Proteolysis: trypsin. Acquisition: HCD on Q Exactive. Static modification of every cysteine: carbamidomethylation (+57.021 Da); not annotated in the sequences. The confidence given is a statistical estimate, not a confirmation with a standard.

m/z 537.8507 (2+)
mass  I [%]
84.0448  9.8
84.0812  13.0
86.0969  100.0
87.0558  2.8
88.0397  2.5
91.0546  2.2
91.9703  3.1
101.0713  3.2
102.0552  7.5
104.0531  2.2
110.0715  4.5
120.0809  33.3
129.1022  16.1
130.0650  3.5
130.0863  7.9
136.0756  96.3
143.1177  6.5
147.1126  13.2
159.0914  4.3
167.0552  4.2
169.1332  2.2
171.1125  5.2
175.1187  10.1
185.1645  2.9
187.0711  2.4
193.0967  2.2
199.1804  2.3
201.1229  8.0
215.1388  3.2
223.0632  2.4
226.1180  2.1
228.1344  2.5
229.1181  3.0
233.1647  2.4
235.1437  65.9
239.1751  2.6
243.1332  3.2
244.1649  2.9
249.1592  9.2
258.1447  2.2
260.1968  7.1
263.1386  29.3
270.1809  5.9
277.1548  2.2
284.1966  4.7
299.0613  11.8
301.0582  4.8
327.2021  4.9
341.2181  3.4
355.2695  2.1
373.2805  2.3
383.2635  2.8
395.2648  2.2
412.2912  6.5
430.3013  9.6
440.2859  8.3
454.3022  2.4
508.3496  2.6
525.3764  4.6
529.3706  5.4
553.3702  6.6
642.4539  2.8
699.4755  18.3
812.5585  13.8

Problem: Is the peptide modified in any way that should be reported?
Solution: No, none.

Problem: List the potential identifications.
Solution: VYIGLVGLIK
Match probability: 99%
Other contenders: none found

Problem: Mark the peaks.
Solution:
147.1126	y1 +K
260.1968	y2 +I
373.2805	y3 +L
430.3013	y4 +G
529.3706	y5 +V
642.4539	y6 +L
699.4755	y7 +G
812.5585	y8 +I
263.1386	b2 +VY
129.1022	y1-H2O
130.0863	y1-NH3
355.2695	y3-H2O
412.2912	y4-H2O
235.1437	a2
143.1177	int IG-CO
171.1125	int IG
249.1592	int YI-CO
270.1809	int GLV
277.1548	int YI
284.1966	int IGL
327.2021	int GLVG
383.2635	int IGLV
84.0812	immonium K-NH3
86.0969	immonium L/I
136.0756	immonium Y

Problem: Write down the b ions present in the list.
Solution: b2.

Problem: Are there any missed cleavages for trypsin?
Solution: The peptide contains none.

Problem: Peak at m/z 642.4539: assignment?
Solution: The ion observed at m/z 642.4539 is y6. It represents the last 6 residues (LVGLIK), charge 1+.

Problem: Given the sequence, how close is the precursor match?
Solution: Calc. m/z 537.8497, error +1.8 ppm.